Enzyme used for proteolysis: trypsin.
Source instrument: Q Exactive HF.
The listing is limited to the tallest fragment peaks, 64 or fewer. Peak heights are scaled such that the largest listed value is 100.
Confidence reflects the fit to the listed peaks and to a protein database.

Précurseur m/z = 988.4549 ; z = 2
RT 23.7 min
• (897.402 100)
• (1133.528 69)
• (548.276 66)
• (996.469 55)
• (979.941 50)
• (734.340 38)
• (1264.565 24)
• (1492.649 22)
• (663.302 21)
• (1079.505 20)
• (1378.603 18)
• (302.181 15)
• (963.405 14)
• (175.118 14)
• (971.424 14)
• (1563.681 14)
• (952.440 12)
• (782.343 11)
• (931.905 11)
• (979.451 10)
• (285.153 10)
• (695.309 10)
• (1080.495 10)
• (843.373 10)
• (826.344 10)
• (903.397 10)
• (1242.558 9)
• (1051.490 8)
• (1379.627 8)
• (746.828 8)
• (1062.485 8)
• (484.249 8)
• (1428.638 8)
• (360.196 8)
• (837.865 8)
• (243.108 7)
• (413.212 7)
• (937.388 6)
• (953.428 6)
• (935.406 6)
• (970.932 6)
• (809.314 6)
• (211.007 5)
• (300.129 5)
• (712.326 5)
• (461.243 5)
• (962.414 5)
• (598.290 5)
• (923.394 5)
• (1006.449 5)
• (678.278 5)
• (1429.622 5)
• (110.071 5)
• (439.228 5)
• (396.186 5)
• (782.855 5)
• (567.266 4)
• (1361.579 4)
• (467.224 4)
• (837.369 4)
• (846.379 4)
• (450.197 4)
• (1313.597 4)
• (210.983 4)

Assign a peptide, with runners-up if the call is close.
{"LGNQANNMHVYADSTGQR": 0.99}

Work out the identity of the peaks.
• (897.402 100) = y8
• (1133.528 69) = y10
• (548.276 66) = y5
• (996.469 55) = y9
• (979.941 50) = p-NH3++
• (734.340 38) = y7
• (1264.565 24) = y11
• (1492.649 22) = y13
• (663.302 21) = y6
• (1079.505 20) = b10
• (1378.603 18) = y12
• (302.181 15) = n/a
• (963.405 14) = b9-NH3
• (175.118 14) = y1
• (971.424 14) = n/a
• (1563.681 14) = y14
• (952.440 12) = n/a
• (782.343 11) = y14++
• (931.905 11) = y17++
• (979.451 10) = p-H2O++
• (285.153 10) = b3
• (695.309 10) = b7-NH3
• (1080.495 10) = n/a
• (843.373 10) = b8
• (826.344 10) = b8-NH3
• (903.397 10) = y16++
• (1242.558 9) = b11
• (1051.490 8) = n/a
• (1379.627 8) = n/a
• (746.828 8) = y13++
• (1062.485 8) = b10-NH3
• (484.249 8) = b5
• (1428.638 8) = b13
• (360.196 8) = y3
• (837.865 8) = y15-NH3++
• (243.108 7) = int(NQ)
• (413.212 7) = b4
• (937.388 6) = n/a
• (953.428 6) = n/a
• (935.406 6) = n/a
• (970.932 6) = n/a
• (809.314 6) = n/a
• (211.007 5) = n/a
• (300.129 5) = int(GNQ)
• (712.326 5) = b7
• (461.243 5) = y4
• (962.414 5) = b9-H2O
• (598.290 5) = b6
• (923.394 5) = y17-NH3++
• (1006.449 5) = n/a
• (678.278 5) = n/a
• (1429.622 5) = n/a
• (110.071 5) = imm. H
• (439.228 5) = n/a
• (396.186 5) = b4-NH3
• (782.855 5) = n/a
• (567.266 4) = y10++
• (1361.579 4) = y12-NH3
• (467.224 4) = b5-NH3
• (837.369 4) = b16++
• (846.379 4) = y15++
• (450.197 4) = n/a
• (1313.597 4) = b12
• (210.983 4) = n/a

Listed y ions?
y1, y3, y4, y5, y6, y7, y8, y9, y10, y11, y12, y13, y14, y15, y16 and y17.

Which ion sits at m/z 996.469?
m/z 996.469 is due to y9, that is, the last 9 residues (VYADSTGQR), charge 1+.

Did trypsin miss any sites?
Missed sites: 0.

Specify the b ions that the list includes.
b3, b4, b5, b6, b7, b8, b10, b11, b12, b13 and b16.